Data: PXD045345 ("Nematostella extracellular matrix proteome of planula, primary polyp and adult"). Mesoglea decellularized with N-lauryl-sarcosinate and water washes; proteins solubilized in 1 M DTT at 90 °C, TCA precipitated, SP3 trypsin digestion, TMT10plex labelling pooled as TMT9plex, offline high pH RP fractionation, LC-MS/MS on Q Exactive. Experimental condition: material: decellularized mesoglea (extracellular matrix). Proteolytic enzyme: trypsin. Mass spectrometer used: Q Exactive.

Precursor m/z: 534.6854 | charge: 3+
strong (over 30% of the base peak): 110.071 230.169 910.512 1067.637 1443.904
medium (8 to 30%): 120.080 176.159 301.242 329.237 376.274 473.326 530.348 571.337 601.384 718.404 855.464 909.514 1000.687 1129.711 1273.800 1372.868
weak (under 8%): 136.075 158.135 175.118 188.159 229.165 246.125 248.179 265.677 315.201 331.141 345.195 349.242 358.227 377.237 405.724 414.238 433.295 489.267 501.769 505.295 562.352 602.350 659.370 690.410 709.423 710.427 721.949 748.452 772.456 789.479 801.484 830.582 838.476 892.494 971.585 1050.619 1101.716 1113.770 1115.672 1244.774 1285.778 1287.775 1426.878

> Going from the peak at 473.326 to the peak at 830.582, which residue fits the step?
Measured gap 357.256 versus residue mass 357.258: a match to lysine (K) with a TMT 6/10/11-plex tag.

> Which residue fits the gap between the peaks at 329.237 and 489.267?
Delta = 160.030; match: cysteine (C) with carbamidomethylation (residue mass 160.031).

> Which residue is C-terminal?
Lysine, symbol K.

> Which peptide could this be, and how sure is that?
[+229.1629]-VC[+57.0215]IGLK[+229.1629]PK[+229.1629]
Assignment confidence: very high, 99%
Runners-up: nothing close

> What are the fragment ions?
376.274 y1 | 473.326 y2 | 830.582 y3 | 1000.687 y5 | 1113.770 y6 | 1273.800 y7 | 329.237 b1 | 489.267 b2 | 602.350 b3 | 659.370 b4 | 772.456 b5 | 1129.711 b6 | 301.242 a1 | 1101.716 a6 | 230.169 tag ion

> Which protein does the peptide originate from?
Uncharacterized protein (NEMVEDRAFT_v1g56592, A7RN60), residues 18 to 25.

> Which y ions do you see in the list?
y1, y2, y3, y5, y6 and y7.

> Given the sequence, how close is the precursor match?
The expected m/z is 534.6842, making the error +2.3 ppm.